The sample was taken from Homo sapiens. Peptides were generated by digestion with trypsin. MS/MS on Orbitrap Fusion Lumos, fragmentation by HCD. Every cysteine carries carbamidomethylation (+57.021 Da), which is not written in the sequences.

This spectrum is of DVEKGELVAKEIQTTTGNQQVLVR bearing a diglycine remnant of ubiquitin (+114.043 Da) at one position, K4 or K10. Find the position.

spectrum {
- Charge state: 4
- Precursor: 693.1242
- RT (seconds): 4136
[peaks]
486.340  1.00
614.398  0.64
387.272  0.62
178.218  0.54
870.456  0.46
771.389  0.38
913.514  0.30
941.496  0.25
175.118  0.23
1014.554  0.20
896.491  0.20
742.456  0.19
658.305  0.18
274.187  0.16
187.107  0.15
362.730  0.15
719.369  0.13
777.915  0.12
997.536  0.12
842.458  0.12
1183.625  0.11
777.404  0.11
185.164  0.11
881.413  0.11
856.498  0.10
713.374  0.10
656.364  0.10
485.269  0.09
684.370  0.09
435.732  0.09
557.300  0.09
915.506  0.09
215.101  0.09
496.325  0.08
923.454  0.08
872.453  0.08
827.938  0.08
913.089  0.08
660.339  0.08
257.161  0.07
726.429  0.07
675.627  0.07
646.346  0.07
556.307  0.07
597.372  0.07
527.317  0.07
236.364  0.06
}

It sits on K10: DVEKGELVAK[+114.0429]EIQTTTGNQQVLVR. A modification at K10 accounts for b7+ at 771.389, b8+ at 870.456 and b9+ at 941.496, whereas one at K4 does not.

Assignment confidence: confident
Peak identities: 175.12 -> y1+, 274.19 -> y2+, 387.27 -> y3+, 486.34 -> y4+, 614.40 -> y5+, 742.46 -> y6+, 856.50 -> y7+, 913.51 -> y8+, 1014.55 -> y9+, 215.10 -> b2+, 658.31 -> b6+, 771.39 -> b7+, 870.46 -> b8+, 435.73 -> b8++, 941.50 -> b9+, 1183.63 -> b10+, 713.37 -> b12++, 777.40 -> b13++, 827.94 -> b14++, 719.37 -> b19+++, 257.16 -> y2-NH3+, 597.37 -> y5-NH3+, 896.49 -> y8-NH3+, 997.54 -> y9-NH3+, 187.11 -> a2+, 842.46 -> a8+, 485.27 -> int(K[+114.0429]EI), 556.31 -> int(AK[+114.0429]EI)